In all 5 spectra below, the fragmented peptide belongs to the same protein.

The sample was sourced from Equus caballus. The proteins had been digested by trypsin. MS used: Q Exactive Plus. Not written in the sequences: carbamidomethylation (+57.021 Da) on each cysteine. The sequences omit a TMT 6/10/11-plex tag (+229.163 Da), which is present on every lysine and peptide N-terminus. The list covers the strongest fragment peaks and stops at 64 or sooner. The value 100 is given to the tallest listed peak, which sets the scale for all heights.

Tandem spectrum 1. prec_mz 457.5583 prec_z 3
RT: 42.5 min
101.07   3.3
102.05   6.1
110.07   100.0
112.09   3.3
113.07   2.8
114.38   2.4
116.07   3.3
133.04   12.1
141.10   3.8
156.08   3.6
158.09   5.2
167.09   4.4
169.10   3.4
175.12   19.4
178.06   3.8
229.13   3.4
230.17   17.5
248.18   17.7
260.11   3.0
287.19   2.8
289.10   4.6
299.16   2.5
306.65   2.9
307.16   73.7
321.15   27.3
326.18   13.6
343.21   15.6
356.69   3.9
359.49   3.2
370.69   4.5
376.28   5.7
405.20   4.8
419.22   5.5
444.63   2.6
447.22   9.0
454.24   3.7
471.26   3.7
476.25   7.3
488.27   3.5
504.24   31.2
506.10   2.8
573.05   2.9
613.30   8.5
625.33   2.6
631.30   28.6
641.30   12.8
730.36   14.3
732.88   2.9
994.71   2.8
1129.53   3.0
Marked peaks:
m/z 175.12: y1
m/z 343.21: y3
m/z 471.26: y4
m/z 631.30: y5
m/z 730.36: y6
m/z 287.19: b1
m/z 447.22: b2
m/z 504.24: b3
m/z 641.30: b4
m/z 321.15: b4++
m/z 370.69: b5++
m/z 158.09: y1-NH3
m/z 229.13: y2-NH3
m/z 326.18: y3-NH3
m/z 454.24: y4-NH3
m/z 419.22: a2
m/z 476.25: a3
m/z 141.10: PA-CO internal
m/z 169.10: PA internal
m/z 260.11: VC internal
m/z 289.10: CQ internal
m/z 101.07: Q immonium
m/z 110.07: H immonium
m/z 112.09: R-NH3 immonium
m/z 133.04: C(cam) immonium
m/z 230.17: whole tag
Interpretation: GCGHVCQPAR (0.99)

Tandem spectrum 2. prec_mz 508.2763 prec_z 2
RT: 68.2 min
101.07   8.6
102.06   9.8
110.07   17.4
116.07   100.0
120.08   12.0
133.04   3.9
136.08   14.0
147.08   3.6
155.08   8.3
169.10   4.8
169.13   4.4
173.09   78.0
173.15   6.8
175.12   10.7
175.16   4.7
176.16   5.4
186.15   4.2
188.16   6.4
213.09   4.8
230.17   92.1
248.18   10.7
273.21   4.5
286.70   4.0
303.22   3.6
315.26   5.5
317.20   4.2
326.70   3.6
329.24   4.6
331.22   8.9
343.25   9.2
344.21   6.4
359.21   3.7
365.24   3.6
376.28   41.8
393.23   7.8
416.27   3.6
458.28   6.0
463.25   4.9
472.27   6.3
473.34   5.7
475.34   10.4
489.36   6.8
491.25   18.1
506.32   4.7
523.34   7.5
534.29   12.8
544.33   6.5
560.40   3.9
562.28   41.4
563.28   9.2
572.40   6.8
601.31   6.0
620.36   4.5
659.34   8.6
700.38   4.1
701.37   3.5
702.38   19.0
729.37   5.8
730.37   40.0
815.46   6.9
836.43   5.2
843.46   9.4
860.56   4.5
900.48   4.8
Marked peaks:
m/z 116.07: y1
m/z 173.09: y2
m/z 331.22: b1
m/z 491.25: b2
m/z 562.28: b3
m/z 659.34: b4
m/z 730.37: b5
m/z 843.46: b6
m/z 900.48: b7
m/z 155.08: y2-H2O
m/z 303.22: a1
m/z 463.25: a2
m/z 534.29: a3
m/z 702.38: a5
m/z 815.46: a6
m/z 169.10: AP internal
m/z 133.04: C(cam) immonium
m/z 230.17: whole tag
Interpretation: TCAPALGP (0.99)

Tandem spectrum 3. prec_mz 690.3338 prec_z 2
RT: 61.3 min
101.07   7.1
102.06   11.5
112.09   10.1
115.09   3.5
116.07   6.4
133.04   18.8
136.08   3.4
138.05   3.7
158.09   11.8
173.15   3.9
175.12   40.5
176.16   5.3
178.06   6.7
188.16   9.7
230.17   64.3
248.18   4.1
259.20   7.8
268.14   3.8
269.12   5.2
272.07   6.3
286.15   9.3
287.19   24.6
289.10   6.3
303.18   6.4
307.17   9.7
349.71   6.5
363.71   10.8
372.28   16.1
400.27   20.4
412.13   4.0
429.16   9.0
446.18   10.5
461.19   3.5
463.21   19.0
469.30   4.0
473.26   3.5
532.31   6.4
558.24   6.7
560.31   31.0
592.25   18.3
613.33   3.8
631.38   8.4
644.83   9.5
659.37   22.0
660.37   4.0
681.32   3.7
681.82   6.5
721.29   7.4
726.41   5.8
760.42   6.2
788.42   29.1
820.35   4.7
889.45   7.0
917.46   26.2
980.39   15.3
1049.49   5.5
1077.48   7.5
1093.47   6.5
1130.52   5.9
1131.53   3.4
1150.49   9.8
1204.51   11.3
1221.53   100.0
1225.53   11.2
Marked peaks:
m/z 175.12: y1
m/z 303.18: y2
m/z 463.21: y3
m/z 592.25: y4
m/z 721.29: y5
m/z 820.35: y6
m/z 980.39: y7
m/z 1093.47: y8
m/z 287.19: b1
m/z 400.27: b2
m/z 560.31: b3
m/z 659.37: b4
m/z 788.42: b5
m/z 917.46: b6
m/z 1077.48: b7
m/z 158.09: y1-NH3
m/z 286.15: y2-NH3
m/z 446.18: y3-NH3
m/z 259.20: a1
m/z 372.28: a2
m/z 532.31: a3
m/z 631.38: a4
m/z 760.42: a5
m/z 1049.49: a7
m/z 681.32: parent-H2O++
m/z 681.82: parent-NH3++
m/z 289.10: CQ internal
m/z 101.07: Q immonium
m/z 102.06: E immonium
m/z 112.09: R-NH3 immonium
m/z 133.04: C(cam) immonium
m/z 230.17: whole tag
Interpretation: GICVEECQR (0.99)

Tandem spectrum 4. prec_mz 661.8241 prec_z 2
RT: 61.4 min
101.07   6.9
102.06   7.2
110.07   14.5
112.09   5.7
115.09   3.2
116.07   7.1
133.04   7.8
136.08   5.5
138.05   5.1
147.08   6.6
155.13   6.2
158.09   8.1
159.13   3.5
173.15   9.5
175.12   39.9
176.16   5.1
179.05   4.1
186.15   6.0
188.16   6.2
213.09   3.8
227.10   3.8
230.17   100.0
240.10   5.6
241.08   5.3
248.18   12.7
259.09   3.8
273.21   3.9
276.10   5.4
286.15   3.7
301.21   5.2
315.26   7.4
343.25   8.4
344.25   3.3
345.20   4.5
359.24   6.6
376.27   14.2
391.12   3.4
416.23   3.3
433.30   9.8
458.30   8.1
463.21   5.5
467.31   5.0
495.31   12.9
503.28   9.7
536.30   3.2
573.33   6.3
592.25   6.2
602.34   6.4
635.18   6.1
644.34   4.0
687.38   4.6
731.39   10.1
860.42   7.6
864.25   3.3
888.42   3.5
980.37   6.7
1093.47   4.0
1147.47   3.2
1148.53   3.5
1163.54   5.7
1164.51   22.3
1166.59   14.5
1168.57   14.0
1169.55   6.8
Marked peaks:
m/z 175.12: y1
m/z 463.21: y3
m/z 592.25: y4
m/z 980.37: y7
m/z 343.25: b1
m/z 503.28: b2
m/z 602.34: b3
m/z 731.39: b4
m/z 860.42: b5
m/z 1148.53: b7
m/z 158.09: y1-NH3
m/z 286.15: y2-NH3
m/z 315.26: a1
m/z 101.07: Q immonium
m/z 102.06: E immonium
m/z 112.09: R-NH3 immonium
m/z 133.04: C(cam) immonium
m/z 230.17: whole tag
Interpretation: ICVEECQR (0.98)

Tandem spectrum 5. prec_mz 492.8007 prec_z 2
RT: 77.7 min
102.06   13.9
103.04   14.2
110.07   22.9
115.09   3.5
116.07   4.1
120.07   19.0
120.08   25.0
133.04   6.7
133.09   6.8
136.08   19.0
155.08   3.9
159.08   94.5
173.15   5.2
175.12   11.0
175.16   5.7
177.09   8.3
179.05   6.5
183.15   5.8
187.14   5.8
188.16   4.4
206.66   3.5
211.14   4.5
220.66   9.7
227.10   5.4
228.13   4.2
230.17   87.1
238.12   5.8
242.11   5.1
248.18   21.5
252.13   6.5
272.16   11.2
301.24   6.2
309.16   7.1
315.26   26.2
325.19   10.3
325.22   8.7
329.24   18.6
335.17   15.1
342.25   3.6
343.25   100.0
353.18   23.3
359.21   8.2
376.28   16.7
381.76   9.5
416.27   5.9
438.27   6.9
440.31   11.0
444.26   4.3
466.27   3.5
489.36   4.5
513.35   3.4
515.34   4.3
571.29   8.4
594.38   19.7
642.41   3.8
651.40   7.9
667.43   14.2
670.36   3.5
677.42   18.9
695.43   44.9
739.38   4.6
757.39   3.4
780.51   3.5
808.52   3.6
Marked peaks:
m/z 120.07: y1
m/z 177.09: y2
m/z 343.25: b1
m/z 440.31: b2
m/z 594.38: b4
m/z 695.43: b5
m/z 808.52: b6
m/z 102.06: y1-H2O
m/z 159.08: y2-H2O
m/z 272.16: y3-H2O
m/z 677.42: b5-H2O
m/z 315.26: a1
m/z 667.43: a5
m/z 155.08: PG internal
m/z 252.13: PPG internal
m/z 353.18: PPGT internal
m/z 466.27: PPGTI internal
m/z 230.17: whole tag
Interpretation: LPPGTIGT (0.99)

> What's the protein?
WAP domain-containing protein (LOC102148710, A0A3Q2KWM2).

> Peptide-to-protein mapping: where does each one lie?
TCAPALGP (59-66), GICVEECQR (69-77), ICVEECQR (70-77), GCGHVCQPAR (91-100), LPPGTIGT (113-120).

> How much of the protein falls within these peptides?
The peptides cover 35 of the 162 residues, i.e. 22%.